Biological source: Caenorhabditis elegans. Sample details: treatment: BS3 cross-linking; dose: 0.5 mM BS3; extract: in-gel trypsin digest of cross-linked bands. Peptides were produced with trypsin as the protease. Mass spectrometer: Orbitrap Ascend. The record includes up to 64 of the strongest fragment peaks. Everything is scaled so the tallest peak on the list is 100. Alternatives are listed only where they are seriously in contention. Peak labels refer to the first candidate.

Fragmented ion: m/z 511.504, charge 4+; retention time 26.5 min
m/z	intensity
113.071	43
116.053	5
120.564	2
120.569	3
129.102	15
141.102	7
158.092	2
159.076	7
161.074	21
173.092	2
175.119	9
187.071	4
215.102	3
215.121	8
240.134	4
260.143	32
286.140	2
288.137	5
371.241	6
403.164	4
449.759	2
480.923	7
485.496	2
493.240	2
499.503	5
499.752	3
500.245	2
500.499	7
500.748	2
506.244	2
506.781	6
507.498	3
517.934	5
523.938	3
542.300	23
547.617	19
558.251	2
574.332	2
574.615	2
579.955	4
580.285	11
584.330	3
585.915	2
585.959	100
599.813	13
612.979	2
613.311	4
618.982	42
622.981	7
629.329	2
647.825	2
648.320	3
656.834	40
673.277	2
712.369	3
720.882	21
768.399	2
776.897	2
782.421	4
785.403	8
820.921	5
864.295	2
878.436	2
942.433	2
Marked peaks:
175.119 y1 +R
371.241 y3 +PV
629.329 y5 +EE
449.759 y7^2+ +IR
506.781 y8^2+ +N
542.300 y9^2+ +A
599.813 y10^2+ +D
656.834 y11^2+ +N
720.882 y12^2+ +K
480.923 y12^3+
785.403 y13^2+ +E
523.938 y13^3+
820.921 y14^2+ +A
547.617 y14^3+
878.436 y15^2+ +D
585.959 y15^3+
618.982 y16^3+ +V
288.137 b2 +(+57.02)-MV
403.164 b3 +D
158.092 y1-NH3
768.399 y6-NH3
647.825 y11-H2O^2+
648.320 y11-NH3^2+
712.369 y12-NH3^2+
776.897 y13-NH3^2+
161.074 a1
260.143 a2
159.076 int. DA-CO
187.071 int. DA
215.102 int. VD
286.140 int. VDA
Sequence: (+57.02)-MVDAEKNDANIREEPVR (prob. 0.65); or M(+57.02)VDAEKNDANIREEPVR (prob. 0.15); or other (prob. 0.20)
Neutral mass: 2041.987 Da